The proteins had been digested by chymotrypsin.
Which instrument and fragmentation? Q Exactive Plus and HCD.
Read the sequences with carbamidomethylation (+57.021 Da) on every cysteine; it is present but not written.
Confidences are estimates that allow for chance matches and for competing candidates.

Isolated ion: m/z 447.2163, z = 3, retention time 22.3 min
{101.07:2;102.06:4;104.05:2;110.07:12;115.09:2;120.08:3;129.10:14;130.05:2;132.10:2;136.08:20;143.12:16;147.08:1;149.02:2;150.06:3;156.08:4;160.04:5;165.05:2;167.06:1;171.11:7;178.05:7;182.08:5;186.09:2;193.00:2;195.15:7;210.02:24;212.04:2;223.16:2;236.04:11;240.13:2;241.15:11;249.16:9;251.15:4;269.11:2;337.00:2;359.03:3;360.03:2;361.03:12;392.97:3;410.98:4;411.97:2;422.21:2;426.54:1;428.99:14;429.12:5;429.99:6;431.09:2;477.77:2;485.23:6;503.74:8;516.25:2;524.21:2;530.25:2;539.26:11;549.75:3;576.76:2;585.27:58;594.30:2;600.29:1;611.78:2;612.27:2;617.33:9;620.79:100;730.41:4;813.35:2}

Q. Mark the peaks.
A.
- y10^2+, 620.79
- y9^2+, 585.27
- imm Y, 136.08
- a2, 143.12
- b2, 171.11
- y7^2+, 485.23
- y1, 182.08
- imm E, 102.06
- y8^2+, 549.75
- y10-NH3^2+, 612.27
- y6, 813.35
- y9-NH3^2+, 576.76
- y10-H2O^2+, 611.78
- y2, 269.11

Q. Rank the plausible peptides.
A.
  VAAERCVRESY 0.90

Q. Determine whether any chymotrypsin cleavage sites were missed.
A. The peptide contains none.

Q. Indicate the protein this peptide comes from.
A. Gamma-soluble NSF attachment protein (NAPG, Q99747), residues 211 to 221.